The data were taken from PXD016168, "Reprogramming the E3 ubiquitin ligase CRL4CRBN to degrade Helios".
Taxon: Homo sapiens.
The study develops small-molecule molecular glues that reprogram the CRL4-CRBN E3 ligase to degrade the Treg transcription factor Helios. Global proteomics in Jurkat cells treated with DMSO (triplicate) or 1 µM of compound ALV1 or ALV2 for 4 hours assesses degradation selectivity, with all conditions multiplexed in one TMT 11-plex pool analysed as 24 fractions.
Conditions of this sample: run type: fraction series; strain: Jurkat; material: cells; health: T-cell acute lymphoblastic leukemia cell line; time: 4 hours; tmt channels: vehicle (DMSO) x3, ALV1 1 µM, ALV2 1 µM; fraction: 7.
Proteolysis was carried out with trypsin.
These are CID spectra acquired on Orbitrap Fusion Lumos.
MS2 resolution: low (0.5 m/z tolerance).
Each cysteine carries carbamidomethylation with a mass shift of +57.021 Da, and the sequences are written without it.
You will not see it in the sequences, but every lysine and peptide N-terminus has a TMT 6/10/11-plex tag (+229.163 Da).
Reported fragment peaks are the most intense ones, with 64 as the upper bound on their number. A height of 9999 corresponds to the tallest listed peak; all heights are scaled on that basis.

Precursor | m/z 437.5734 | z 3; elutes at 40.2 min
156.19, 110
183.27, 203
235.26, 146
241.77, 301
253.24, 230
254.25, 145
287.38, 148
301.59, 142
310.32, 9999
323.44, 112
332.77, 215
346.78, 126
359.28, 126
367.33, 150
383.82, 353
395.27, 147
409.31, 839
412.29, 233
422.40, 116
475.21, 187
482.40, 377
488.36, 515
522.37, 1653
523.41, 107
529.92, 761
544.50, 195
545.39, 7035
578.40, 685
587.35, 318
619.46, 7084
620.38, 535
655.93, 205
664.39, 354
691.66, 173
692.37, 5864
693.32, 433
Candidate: EEGFPIRPH
Reliability: 99%
Modifications: only the fixed ones; Precursor mass error: +0.1 ppm; Share of listed intensity explained: 90%; Backbone bonds with an ion: 7 of 8; Taxon: Homo sapiens; Precursor neutral mass: 1309.698 Da; Cleavage: one end was not made by the enzyme
Annotated peaks:
253.24  y2
310.32  y5++
383.82  y6++
409.31  y3
412.29  y7++
488.36  b2
522.37  y4
523.41  y4 13C
529.92  b7++
545.39  b3
578.40  b8++
619.46  y5
620.38  y5 13C
692.37  b4
693.32  b4 13C